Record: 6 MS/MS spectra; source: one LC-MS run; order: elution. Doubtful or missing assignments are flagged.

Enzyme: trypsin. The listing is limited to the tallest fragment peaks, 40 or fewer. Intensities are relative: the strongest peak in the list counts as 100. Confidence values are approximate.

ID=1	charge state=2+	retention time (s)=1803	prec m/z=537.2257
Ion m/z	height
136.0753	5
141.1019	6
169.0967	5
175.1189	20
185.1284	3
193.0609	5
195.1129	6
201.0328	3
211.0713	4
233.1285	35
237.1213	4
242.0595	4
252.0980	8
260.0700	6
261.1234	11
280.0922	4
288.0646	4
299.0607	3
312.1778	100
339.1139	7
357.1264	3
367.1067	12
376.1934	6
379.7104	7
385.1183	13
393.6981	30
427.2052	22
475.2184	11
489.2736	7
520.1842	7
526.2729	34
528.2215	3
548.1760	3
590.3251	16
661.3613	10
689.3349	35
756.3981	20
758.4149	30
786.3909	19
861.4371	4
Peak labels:
175.1189 → y_1
312.1778 → y_2
427.2052 → y_3
526.2729 → y_4
689.3349 → y_5
786.3909 → y_6
393.6981 → y_6(2+)
201.0328 → b_2
288.0646 → b_3
385.1183 → b_4
548.1760 → b_5
367.1067 → b_4-18
260.0700 → a_3
520.1842 → a_5
528.2215 → prec-18(2+)
233.1285 → int(PY-28)
261.1234 → int(PY)
475.2184 → int(PYVD)
136.0753 → imm. Y
Best candidate: C(+39.99)GSPYVDHR (favoured, 75%); alternatively another sequence or form (outside chance, 25%)

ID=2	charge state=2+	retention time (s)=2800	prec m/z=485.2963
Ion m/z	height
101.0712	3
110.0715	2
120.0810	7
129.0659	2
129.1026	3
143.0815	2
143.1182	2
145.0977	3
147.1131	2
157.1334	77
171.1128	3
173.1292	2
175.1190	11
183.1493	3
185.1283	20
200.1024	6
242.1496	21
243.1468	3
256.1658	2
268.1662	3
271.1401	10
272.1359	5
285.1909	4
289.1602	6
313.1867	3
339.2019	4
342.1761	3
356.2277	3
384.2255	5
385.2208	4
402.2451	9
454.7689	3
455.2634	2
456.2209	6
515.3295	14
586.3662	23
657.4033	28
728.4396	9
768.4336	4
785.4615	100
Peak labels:
175.1190 → y_1
289.1602 → y_2
402.2451 → y_3
586.3662 → y_5
143.0815 → b_2
200.1024 → b_3
271.1401 → b_4
384.2255 → b_5
272.1359 → y_2-17
385.2208 → y_3-17
243.1468 → a_4
356.2277 → a_5
Best candidate: AAGALIALNR (favoured, 70%); alternatively AAGALAILNR (outside chance, 5%); alternatively another sequence or form (outside chance, 25%)

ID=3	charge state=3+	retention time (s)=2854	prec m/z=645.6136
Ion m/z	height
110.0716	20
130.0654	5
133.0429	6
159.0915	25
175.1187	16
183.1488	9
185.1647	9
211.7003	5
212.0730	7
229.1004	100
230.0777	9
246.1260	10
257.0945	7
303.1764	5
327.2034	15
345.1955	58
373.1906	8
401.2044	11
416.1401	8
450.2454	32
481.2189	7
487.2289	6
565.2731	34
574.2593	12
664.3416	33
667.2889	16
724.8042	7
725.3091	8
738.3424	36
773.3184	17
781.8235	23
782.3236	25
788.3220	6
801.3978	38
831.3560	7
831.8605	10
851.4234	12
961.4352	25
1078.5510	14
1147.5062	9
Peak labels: nothing assigned
Best candidate: no confident match

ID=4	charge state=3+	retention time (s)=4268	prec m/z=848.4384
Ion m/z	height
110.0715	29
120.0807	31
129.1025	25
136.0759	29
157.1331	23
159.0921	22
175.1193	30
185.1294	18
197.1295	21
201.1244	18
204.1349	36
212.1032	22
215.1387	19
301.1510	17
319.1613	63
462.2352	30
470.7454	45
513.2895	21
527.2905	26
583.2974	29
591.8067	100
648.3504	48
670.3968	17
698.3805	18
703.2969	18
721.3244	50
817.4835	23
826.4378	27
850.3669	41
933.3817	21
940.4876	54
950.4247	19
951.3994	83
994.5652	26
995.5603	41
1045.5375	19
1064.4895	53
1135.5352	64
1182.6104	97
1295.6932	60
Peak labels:
204.1349 → y_2
319.1613 → y_3
721.3244 → y_6
850.3669 → y_7
185.1294 → b_2
698.3805 → b_6
826.4378 → b_7
940.4876 → b_8
470.7454 → b_8(2+)
527.2905 → b_9(2+)
1182.6104 → b_10
591.8067 → b_10(2+)
129.1025 → y_1-18
301.1510 → y_3-18
703.2969 → y_6-18
462.2352 → b_8-17(2+)
583.2974 → b_10-17(2+)
157.1331 → a_2
197.1295 → int(TL-18)
215.1387 → int(TL)
159.0921 → imm. W
Best candidate: IADRIEQNLETLAIIETWDN(+0.98)GK (favoured, 75%); alternatively IADRIEQNLELTAIIETWDN(+0.98)GK (outside chance, 10%)

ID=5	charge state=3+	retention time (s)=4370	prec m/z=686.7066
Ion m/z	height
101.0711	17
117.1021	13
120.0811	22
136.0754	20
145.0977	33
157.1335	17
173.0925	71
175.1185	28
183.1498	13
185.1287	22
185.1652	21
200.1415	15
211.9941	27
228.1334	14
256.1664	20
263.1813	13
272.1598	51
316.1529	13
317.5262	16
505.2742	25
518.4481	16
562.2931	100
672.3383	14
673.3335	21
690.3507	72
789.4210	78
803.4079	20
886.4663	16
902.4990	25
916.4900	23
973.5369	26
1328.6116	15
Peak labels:
175.1185 → y_1
505.2742 → y_5
562.2931 → y_6
690.3507 → y_7
789.4210 → y_8
902.4990 → y_9
973.5369 → y_10
672.3383 → y_7-18
673.3335 → y_7-17
145.0977 → int(TA-28)
157.1335 → int(AI-28)
173.0925 → int(TA)
185.1287 → int(AI)
228.1334 → int(VQ)
101.0711 → imm. Q
Best candidate: VAVIGSLSDIEAIVQGTAGTR at M+1 (probable, 90%)
Chemical formula: C88H153N25O31

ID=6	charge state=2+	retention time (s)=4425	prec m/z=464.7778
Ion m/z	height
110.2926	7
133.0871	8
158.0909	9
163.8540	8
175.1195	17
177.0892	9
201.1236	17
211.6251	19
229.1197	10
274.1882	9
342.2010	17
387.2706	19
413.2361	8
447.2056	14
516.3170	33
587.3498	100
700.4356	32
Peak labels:
175.1195 → y_1
274.1882 → y_2
387.2706 → y_3
516.3170 → y_4
587.3498 → y_5
700.4356 → y_6
229.1197 → b_2
342.2010 → b_3
413.2361 → b_4
158.0909 → y_1-17
201.1236 → a_2
Best candidate: (+27.99)-SILAELVR (probable, 90%)
Chemical formula: C41H73N11O13; Mass error: +2.3 ppm